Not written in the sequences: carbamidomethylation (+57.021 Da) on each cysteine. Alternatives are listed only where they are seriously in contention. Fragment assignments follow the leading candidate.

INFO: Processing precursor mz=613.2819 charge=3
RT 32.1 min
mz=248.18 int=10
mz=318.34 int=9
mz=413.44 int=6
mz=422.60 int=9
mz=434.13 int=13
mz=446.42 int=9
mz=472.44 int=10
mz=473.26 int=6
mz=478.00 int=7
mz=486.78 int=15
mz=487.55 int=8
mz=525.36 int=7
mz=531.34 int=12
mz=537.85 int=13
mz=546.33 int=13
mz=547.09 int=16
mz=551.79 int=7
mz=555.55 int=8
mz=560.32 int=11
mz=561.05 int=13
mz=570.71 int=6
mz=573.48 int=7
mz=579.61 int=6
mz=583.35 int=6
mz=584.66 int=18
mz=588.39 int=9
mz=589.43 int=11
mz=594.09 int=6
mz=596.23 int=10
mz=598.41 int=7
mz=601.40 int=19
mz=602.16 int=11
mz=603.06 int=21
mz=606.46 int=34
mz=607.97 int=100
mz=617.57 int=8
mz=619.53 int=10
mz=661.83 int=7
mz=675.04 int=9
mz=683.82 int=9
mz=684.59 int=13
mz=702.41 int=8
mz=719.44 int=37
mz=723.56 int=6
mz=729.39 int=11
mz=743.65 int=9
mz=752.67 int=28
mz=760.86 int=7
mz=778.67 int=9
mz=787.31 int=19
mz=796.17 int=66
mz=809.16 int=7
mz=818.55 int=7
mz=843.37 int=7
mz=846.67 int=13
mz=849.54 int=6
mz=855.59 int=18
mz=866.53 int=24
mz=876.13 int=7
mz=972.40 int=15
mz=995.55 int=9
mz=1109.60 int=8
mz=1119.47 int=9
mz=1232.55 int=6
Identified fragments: {"248.18": "b2", "318.34": "y3", "422.60": "b7++", "434.13": "y7++", "446.42": "y4", "486.78": "b8++", "531.34": "y13+++", "555.55": "y9++", "560.32": "b9++", "583.35": "b5-H2O", "584.66": "y14+++", "588.39": "y5-H2O", "589.43": "y5-NH3", "601.40": "b5", "606.46": "y5", "619.53": "y10++", "675.04": "y11-H2O++", "683.82": "y11++", "702.41": "y6-NH3", "719.44": "y6", "729.39": "b6", "743.65": "y12-H2O++", "752.67": "y12++", "760.86": "b12++", "796.17": "y13++", "843.37": "b7", "846.67": "b14++", "849.54": "y7-NH3", "866.53": "y7", "876.13": "y14++", "972.40": "b8", "995.55": "y8", "1109.60": "y9", "1119.47": "b9", "1232.55": "b10"}
Assignment: SCSHEKNEFLCKNGK (99%)
Mods: only the fixed ones
Monoisotopic mass: 1836.8247 Da
Precursor error: -0.5 ppm
Intensity explained: 57%
Protein's organism: Pogona vitticeps
Precursor neutral mass: 1836.824 Da

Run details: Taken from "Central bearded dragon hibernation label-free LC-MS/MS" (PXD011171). The sample originates from Pogona vitticeps. Cleavage enzyme: trypsin. Instrument = Orbitrap Fusion Lumos. Fragment m/z values are accurate only to about 0.5.